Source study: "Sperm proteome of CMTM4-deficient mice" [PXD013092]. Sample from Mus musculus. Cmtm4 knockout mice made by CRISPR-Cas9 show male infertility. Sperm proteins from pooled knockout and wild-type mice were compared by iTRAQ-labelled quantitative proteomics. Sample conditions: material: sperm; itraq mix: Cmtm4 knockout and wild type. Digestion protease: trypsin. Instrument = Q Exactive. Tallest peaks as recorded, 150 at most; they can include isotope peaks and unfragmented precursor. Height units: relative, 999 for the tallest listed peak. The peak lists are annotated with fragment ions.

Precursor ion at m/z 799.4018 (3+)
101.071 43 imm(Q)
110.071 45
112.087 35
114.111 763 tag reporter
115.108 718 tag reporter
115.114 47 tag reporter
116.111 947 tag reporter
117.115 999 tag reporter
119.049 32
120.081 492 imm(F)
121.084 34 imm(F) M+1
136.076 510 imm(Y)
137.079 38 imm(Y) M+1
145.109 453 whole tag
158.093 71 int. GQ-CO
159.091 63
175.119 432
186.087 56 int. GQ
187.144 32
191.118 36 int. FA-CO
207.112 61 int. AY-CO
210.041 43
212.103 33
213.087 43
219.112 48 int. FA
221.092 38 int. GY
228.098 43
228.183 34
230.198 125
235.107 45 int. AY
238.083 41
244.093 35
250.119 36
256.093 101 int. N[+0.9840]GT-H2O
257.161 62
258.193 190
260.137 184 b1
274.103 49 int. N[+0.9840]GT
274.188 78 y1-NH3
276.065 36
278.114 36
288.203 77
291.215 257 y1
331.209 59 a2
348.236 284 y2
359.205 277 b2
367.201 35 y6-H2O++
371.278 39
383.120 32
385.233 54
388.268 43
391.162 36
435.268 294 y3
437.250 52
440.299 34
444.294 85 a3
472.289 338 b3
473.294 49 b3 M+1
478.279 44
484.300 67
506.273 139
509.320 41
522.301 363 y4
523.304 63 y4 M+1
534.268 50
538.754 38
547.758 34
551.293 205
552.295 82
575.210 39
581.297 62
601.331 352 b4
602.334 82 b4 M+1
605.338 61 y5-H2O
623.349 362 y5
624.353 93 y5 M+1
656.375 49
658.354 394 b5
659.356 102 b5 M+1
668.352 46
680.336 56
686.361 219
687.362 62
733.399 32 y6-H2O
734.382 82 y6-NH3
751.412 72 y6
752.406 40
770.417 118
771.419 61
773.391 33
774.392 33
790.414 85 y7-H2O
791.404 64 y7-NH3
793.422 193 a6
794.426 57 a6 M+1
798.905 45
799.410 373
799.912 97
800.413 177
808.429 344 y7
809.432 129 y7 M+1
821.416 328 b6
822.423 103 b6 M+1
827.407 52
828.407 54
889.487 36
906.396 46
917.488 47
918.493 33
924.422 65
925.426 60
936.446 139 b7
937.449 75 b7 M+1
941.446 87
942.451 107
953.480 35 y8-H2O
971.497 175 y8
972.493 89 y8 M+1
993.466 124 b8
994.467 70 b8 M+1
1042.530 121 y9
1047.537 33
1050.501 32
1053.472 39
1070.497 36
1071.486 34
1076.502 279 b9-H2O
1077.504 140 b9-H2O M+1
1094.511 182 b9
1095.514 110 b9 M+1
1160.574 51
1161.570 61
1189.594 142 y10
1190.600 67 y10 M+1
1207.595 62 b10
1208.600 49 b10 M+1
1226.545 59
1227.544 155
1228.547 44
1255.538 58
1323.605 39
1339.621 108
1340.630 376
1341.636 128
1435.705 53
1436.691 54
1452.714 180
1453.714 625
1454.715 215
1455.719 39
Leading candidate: [+144.1021]-DVLEGYN[+0.9840]GTIFAYGQTSSGK[+144.1021] (99%)
Modifications: an iTRAQ 4-plex tag on the N-terminus, deamidation on N7 and an iTRAQ 4-plex tag on K20 | Monoisotopic mass: 2395.1787 Da | Explained intensity: 65% | Precursor neutral mass: 2395.184 Da